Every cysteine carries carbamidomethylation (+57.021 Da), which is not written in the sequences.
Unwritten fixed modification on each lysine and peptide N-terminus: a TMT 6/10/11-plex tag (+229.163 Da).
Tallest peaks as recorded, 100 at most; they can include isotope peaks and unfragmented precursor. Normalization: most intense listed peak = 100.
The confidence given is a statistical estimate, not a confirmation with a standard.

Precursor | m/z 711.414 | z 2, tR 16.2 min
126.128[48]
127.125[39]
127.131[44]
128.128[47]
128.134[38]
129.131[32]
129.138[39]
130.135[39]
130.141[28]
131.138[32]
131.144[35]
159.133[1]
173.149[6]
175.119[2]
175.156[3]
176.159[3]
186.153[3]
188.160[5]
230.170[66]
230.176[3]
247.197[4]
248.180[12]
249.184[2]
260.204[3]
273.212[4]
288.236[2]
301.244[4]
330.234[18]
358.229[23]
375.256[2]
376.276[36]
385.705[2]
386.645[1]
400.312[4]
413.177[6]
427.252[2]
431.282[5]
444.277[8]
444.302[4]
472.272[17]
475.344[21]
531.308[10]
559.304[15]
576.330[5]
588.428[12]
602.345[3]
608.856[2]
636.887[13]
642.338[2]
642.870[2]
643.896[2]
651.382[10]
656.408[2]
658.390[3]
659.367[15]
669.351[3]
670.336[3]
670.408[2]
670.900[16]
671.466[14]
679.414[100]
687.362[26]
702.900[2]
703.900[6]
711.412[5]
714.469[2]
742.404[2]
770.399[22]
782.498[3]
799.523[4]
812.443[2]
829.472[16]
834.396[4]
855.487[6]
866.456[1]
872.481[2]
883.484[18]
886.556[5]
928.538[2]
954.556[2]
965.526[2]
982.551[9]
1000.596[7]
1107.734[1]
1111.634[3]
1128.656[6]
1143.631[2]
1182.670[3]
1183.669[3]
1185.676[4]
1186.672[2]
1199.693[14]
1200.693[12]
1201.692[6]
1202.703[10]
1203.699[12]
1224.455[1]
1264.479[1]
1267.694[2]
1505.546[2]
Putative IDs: {"QNSQM[Oxidation]IVK": "very strong"}
Formula: C55[13C]8H110N14[15N]2O18S
Monoisotopic mass: 1420.8114 Da
Explained intensity: 76%
Bonds covered: 7 of 7
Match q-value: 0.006
Protein match: Unconventional myosin-XVIIIa (Myo18a, D3ZFD0)
Residues: 130-137
Order taken from the database: none
Identified fragments:
- 126.128: reporter ion
- 127.125: reporter ion
- 127.131: reporter ion
- 128.128: reporter ion
- 128.134: reporter ion
- 129.131: reporter ion
- 129.138: reporter ion
- 130.135: reporter ion
- 130.141: reporter ion
- 131.138: reporter ion
- 131.144: reporter ion
- 230.170: tag ion
- 330.234: a1
- 358.229: b1
- 376.276: y1
- 444.277: a2
- 472.272: b2
- 475.344: y2
- 531.308: a3
- 559.304: b3
- 588.428: y3
- 659.367: a4
- 669.351: b4-H2O
- 670.336: b4-NH3
- 671.466: y4-CH4SO
- 679.414: precursor-CH4SO^2
- 687.362: b4
- 702.900: precursor-NH3^2
- 711.412: precursor^2
- 770.399: b5-CH4SO
- 799.523: y5-CH4SO
- 834.396: b5
- 883.484: b6-CH4SO
- 886.556: y6-CH4SO
- 982.551: b7-CH4SO
- 1000.596: y7-CH4SO

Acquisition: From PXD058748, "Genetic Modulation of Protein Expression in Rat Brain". Species: Rattus norvegicus. The sample: material: whole brain. Proteins were subjected to digestion with trypsin. Acquired on Orbitrap Fusion with HCD.